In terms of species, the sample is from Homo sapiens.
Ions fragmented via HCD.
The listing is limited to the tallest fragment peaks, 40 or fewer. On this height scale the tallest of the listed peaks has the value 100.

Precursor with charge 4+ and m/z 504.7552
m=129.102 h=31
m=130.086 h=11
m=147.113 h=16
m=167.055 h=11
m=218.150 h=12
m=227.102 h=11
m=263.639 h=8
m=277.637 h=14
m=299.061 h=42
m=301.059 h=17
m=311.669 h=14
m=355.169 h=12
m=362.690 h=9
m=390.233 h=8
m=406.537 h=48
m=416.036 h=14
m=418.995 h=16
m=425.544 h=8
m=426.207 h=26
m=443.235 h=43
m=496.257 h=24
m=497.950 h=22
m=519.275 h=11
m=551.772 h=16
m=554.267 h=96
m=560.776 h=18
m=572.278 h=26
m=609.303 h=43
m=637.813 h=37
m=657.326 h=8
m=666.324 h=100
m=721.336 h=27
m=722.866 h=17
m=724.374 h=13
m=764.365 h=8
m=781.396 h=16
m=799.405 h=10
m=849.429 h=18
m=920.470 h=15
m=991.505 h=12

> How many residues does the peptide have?
Residues: 20.

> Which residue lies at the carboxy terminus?
Lysine (K)

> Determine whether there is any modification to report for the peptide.
Modifications to report: none.

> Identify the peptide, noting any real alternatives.
- ESRAQLGGPEAAKSDETAAK (0.99)

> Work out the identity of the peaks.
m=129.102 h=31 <y(1)-H2O>
m=130.086 h=11 <y(1)-NH3>
m=147.113 h=16 <y(1)>
m=167.055 h=11 <unassigned>
m=218.150 h=12 <y(2)>
m=227.102 h=11 <int. PE>
m=263.639 h=8 <unassigned>
m=277.637 h=14 <b(5)-H2O²⁺>
m=299.061 h=42 <unassigned>
m=301.059 h=17 <unassigned>
m=311.669 h=14 <unassigned>
m=355.169 h=12 <b(3)-H2O>
m=362.690 h=9 <b(7)-H2O²⁺>
m=390.233 h=8 <y(4)>
m=406.537 h=48 <y(12)³⁺>
m=416.036 h=14 <unassigned>
m=418.995 h=16 <unassigned>
m=425.544 h=8 <y(13)³⁺>
m=426.207 h=26 <b(4)-H2O>
m=443.235 h=43 <int. SRAQ>
m=496.257 h=24 <y(10)²⁺>
m=497.950 h=22 <unassigned>
m=519.275 h=11 <y(5)>
m=551.772 h=16 <y(11)-H2O²⁺>
m=554.267 h=96 <b(5)-H2O>
m=560.776 h=18 <y(11)²⁺>
m=572.278 h=26 <b(5)>
m=609.303 h=43 <y(12)²⁺>
m=637.813 h=37 <y(13)²⁺>
m=657.326 h=8 <unassigned>
m=666.324 h=100 <y(14)²⁺>
m=721.336 h=27 <y(7)>
m=722.866 h=17 <y(15)²⁺>
m=724.374 h=13 <b(7)-H2O>
m=764.365 h=8 <unassigned>
m=781.396 h=16 <b(8)-H2O>
m=799.405 h=10 <b(8)>
m=849.429 h=18 <y(8)>
m=920.470 h=15 <y(9)>
m=991.505 h=12 <y(10)>

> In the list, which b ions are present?
b5 and b8.

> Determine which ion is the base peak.
The peak at m/z 666.324 is the ion y(14)²⁺, which here means the last 14 residues (GGPEAAKSDETAAK), charge 2+.

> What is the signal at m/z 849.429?
m/z 849.429 corresponds to y(8), i.e. the last 8 residues (KSDETAAK), charge 1+.

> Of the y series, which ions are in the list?
y1, y2, y4, y5, y7, y8, y9, y10, y11, y12, y13, y14 and y15.